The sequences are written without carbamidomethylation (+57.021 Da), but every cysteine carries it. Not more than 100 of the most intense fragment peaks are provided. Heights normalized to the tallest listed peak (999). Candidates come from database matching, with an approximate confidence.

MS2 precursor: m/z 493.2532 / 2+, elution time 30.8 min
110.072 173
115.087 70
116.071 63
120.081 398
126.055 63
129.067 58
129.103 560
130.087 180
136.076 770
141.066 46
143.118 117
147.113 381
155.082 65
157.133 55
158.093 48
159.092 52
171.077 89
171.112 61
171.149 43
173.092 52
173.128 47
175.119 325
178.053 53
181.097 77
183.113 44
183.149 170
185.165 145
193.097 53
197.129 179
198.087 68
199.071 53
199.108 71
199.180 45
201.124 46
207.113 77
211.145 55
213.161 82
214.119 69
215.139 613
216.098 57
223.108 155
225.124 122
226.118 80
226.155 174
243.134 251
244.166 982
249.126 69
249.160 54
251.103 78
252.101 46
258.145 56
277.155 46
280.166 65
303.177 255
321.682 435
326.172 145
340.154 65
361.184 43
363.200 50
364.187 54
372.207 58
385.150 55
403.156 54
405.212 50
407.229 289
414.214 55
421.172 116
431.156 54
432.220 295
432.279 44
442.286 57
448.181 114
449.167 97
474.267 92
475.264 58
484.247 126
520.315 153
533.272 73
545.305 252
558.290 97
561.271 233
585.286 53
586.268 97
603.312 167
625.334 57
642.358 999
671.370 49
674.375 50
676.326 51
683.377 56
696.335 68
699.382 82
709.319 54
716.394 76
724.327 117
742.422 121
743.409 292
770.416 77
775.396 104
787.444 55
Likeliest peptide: QSSYLYPK
Confidence: 99%
Modifications: none
Theoretical neutral mass: 984.4916 Da
Bonds covered: 6 of 7
Observed mass: 984.492 Da
Residues whose order the peaks leave open: Q1-S2
Annotated peaks:
mz,ion
129.10,y1-H2O
130.09,y1-NH3
136.08,Y immonium
147.11,y1
198.09,b2-H2O
199.07,b2-NH3
216.10,b2
226.16,y2-H2O
244.17,y2
364.19,int(SYL)
407.23,y3
448.18,b4-H2O
449.17,b4-NH3
484.25,precursor-H2O^2
520.32,y4
561.27,b5-H2O
683.38,y5
724.33,b6-H2O
770.42,y6

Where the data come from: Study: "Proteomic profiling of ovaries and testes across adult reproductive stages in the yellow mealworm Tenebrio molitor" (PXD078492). Sample species: Tenebrio molitor. Sample conditions: material: ovary; time: 1 days post-eclosion. The protein sample was treated with trypsin for digestion. How were the spectra acquired? On Q Exactive HF, using HCD.